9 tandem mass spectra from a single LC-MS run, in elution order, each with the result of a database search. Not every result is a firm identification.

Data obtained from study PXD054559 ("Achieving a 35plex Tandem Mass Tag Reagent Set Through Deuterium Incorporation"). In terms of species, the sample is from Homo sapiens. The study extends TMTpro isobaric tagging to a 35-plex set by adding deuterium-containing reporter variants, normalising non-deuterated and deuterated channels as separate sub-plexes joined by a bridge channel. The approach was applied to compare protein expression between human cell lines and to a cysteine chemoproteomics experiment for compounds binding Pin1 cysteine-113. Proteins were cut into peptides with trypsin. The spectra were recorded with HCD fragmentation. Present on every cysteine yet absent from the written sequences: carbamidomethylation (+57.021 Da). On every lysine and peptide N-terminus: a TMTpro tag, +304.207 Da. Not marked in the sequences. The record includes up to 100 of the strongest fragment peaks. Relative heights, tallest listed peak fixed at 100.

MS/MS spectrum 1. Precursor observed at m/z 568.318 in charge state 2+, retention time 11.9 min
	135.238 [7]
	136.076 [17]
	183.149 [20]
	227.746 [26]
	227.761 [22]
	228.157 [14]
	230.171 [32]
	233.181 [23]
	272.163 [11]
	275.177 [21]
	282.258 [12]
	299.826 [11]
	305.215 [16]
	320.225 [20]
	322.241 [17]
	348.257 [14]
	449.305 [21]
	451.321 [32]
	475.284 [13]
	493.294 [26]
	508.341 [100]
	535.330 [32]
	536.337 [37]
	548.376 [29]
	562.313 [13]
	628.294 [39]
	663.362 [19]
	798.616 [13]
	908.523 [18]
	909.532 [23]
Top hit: unidentified

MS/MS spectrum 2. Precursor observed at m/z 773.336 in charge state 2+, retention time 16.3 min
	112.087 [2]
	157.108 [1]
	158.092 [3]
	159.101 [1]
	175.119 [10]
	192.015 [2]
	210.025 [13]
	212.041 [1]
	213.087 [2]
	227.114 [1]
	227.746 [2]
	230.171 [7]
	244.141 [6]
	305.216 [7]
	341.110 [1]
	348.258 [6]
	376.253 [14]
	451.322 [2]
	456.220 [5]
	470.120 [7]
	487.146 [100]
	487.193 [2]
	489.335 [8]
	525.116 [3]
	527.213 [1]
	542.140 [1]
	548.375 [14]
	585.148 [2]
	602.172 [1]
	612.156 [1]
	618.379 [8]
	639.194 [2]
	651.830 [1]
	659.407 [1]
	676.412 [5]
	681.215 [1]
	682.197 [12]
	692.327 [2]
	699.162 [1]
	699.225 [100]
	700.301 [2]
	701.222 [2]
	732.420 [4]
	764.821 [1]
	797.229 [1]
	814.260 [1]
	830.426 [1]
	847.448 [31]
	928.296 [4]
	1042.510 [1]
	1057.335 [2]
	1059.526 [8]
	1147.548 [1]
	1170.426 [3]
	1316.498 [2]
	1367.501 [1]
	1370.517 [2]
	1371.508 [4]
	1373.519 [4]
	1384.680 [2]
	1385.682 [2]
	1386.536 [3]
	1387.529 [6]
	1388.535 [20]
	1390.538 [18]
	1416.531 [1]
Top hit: unidentified

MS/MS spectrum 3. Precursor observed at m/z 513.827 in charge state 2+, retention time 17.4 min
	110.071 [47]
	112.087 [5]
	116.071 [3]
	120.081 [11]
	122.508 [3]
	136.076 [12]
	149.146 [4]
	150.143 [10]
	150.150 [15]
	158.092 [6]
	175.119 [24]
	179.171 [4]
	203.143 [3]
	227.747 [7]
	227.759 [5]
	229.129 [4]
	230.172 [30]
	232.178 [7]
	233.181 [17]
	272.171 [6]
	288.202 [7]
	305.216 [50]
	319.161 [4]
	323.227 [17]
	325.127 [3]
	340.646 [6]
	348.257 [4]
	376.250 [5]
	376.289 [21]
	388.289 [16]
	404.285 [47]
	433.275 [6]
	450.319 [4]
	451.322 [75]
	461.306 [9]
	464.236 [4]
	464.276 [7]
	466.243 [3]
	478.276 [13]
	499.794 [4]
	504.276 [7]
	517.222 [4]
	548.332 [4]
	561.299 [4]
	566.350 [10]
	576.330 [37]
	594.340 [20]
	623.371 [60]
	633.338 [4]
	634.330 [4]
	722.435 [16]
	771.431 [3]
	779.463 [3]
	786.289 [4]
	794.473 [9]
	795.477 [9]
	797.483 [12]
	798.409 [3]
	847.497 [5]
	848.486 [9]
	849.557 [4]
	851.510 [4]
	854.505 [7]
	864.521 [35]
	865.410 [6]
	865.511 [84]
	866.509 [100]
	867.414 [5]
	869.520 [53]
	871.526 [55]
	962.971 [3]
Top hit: not identified

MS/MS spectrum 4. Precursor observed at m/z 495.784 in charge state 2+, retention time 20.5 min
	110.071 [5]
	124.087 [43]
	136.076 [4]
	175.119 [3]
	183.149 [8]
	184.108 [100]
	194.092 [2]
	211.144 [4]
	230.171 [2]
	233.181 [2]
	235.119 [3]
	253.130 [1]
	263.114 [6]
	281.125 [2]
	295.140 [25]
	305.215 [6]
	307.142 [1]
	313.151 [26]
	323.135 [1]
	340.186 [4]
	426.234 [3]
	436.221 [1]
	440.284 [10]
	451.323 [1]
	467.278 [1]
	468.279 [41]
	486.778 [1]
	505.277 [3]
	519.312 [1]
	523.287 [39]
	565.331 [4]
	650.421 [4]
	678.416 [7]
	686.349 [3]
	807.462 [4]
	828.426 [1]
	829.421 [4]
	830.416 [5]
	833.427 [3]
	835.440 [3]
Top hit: unknown

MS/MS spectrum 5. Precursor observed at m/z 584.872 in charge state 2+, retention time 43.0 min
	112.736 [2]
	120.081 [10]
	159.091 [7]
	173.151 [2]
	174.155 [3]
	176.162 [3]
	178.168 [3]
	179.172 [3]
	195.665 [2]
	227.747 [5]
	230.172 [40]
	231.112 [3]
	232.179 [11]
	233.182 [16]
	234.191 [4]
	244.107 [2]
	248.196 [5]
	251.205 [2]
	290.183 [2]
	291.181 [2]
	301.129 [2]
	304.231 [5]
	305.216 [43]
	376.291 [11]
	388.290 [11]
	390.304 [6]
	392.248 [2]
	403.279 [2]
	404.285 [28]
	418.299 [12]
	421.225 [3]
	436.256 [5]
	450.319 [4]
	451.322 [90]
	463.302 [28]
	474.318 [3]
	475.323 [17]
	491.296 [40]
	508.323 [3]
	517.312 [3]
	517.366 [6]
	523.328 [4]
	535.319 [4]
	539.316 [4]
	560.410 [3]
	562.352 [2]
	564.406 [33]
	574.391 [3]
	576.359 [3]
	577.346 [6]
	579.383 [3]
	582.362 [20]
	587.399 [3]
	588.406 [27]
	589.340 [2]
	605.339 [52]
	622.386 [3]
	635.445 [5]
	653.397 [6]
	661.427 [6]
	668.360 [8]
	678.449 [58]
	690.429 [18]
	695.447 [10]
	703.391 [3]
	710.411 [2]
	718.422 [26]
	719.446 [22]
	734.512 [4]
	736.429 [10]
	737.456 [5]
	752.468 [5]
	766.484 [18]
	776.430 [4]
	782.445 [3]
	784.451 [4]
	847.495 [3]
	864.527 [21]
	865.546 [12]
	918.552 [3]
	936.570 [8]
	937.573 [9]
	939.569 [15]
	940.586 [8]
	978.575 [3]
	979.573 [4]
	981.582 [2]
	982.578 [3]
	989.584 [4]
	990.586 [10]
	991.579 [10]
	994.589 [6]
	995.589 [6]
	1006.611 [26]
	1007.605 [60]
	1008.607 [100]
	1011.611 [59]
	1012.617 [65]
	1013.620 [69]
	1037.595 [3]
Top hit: unassigned

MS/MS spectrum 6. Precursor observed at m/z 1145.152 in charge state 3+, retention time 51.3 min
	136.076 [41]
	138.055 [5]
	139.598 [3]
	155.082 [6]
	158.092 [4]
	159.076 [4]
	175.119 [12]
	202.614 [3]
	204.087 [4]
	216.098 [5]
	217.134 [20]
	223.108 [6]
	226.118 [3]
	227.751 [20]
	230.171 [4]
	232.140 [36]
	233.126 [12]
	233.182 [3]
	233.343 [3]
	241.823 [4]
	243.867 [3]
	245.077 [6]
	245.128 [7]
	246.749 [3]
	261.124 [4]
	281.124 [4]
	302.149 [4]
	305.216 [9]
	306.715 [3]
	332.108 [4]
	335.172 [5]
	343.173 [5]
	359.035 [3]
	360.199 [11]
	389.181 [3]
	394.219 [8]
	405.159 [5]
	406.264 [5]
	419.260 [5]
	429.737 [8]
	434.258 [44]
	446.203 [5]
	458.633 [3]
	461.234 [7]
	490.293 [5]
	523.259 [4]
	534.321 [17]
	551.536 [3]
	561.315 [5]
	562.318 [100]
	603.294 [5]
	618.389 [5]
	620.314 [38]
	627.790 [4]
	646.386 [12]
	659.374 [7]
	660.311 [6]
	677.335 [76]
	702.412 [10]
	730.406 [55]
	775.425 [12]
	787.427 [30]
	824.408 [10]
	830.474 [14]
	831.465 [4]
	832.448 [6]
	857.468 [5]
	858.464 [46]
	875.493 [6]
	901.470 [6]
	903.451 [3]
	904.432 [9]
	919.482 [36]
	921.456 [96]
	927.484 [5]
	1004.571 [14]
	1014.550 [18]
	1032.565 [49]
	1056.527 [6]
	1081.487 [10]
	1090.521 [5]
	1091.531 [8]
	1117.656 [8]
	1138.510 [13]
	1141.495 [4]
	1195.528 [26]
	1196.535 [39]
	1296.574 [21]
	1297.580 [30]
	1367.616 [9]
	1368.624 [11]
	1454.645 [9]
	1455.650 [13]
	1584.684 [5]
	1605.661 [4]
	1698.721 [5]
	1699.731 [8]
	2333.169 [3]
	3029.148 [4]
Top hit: unidentified

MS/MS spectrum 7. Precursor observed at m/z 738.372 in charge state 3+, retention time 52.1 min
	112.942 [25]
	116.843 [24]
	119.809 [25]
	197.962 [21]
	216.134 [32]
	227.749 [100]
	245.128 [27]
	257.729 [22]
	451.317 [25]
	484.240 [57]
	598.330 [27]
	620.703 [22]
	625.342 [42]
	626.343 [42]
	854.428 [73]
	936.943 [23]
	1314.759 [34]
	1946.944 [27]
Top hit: not identified

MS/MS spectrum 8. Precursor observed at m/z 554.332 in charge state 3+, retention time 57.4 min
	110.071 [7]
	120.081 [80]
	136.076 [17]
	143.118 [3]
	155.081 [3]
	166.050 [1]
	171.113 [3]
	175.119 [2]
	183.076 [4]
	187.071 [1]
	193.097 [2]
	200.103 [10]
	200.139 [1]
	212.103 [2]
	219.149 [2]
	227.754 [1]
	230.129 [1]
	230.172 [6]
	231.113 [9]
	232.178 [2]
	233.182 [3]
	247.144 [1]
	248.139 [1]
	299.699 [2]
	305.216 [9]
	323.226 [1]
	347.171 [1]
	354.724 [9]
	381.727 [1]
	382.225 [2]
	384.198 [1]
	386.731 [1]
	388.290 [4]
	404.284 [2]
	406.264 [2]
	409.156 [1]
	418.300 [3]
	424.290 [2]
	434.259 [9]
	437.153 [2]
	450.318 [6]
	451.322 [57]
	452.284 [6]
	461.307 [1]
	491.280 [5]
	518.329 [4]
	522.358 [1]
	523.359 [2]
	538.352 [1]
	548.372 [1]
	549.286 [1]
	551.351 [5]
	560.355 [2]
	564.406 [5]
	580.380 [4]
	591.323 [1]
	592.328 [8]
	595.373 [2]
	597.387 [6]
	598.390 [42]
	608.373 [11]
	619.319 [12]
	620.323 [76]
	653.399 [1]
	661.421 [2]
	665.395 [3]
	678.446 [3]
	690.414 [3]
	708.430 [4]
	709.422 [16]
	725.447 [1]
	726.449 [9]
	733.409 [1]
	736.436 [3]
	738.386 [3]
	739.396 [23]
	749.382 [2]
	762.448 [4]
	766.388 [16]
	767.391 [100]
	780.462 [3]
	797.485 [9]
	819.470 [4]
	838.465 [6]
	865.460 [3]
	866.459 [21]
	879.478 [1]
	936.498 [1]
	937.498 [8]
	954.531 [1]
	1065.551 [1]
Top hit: unassigned
Part of the spectrum fits: EGEFVAQFK (3+, m/z 554.98): y1+ = 451.322, b2+ = 491.280, y2+ = 598.390, b3+ = 620.323, y3+ = 726.449, b4+ = 767.391, y4+ = 797.485, b5+ = 866.459, b6+ = 937.498, b7+ = 1065.551

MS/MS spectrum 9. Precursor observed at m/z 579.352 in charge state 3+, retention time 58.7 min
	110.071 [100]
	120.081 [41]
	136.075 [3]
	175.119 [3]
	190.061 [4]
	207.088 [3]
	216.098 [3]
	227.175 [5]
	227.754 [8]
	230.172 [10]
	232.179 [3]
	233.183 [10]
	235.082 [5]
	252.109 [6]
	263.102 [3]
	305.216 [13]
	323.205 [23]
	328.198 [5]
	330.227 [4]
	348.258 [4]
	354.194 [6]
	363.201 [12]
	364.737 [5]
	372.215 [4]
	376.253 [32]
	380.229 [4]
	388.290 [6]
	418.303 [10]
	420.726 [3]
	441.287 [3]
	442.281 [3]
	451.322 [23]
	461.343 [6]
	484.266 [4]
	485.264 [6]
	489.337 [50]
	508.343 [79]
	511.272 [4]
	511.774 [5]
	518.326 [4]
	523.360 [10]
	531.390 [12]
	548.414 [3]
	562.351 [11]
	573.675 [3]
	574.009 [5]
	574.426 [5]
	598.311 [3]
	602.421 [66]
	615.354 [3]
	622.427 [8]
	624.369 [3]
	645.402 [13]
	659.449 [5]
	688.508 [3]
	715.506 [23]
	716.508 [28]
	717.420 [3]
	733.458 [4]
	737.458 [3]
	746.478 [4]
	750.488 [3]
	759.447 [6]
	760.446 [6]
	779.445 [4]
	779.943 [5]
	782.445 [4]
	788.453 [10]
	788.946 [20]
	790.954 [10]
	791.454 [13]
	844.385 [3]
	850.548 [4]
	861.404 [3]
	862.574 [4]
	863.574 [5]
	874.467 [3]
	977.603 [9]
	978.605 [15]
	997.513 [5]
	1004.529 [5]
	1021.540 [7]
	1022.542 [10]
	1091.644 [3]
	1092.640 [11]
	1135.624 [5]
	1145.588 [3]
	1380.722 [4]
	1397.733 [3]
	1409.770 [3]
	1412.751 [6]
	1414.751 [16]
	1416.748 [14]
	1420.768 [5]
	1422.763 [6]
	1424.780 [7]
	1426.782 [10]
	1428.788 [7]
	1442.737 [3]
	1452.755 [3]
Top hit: no peptide assigned